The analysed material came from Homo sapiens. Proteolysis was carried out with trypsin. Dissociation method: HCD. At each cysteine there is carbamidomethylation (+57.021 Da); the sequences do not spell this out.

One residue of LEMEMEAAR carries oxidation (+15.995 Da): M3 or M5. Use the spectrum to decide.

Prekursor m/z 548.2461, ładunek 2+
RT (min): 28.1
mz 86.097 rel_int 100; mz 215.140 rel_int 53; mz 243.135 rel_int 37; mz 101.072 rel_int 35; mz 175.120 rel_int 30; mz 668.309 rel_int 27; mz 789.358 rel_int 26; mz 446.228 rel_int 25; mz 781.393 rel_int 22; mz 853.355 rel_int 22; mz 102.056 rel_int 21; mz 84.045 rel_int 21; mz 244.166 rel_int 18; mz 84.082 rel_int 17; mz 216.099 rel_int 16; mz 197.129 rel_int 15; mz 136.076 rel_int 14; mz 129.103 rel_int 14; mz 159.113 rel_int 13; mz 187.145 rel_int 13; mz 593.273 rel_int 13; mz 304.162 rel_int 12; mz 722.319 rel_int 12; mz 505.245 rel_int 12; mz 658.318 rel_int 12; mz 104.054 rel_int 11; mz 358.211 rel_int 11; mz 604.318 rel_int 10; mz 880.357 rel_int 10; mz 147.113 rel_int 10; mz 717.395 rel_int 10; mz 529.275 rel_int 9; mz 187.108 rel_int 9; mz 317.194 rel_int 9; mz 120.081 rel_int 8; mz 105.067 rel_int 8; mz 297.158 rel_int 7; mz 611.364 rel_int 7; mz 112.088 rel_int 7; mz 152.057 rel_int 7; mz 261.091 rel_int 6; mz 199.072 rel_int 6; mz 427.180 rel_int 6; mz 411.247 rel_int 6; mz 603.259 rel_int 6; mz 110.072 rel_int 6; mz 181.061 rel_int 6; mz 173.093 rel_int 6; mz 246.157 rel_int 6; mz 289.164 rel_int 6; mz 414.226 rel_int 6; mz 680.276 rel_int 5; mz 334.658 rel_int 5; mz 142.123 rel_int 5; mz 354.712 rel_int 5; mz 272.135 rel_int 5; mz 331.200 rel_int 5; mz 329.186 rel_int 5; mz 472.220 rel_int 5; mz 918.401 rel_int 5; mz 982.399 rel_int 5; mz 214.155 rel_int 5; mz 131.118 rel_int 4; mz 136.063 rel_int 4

Site assignment: M5 (LEMEM(ox)EAAR). Compatible with y5 at 593.273 and y6 at 722.319: M5. Not compatible: M3.

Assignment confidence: 0.99
Peak assignments:
ion	m/z
y1	175.120
y2	246.157
y3	317.194
y5	593.273
y6	722.319
y7	853.355
y7 2+	427.180
y8	982.399
b2	243.135
y5-CH4SO	529.275
y6-CH4SO	658.318
y7-CH4SO	789.358
y8-CH4SO	918.401
a2	215.140
immonium E-H2O	84.045
immonium L/I	86.097
immonium E	102.056
immonium M	104.054
immonium R-NH3	112.088
Looks chimeric with: VSQLYM(ox)NPK, charge 2, m/z 548.28; its peaks: y1 147.113, b2 187.108, y2 244.166, y3 358.211, y4 505.245, y5 668.309, y6 781.393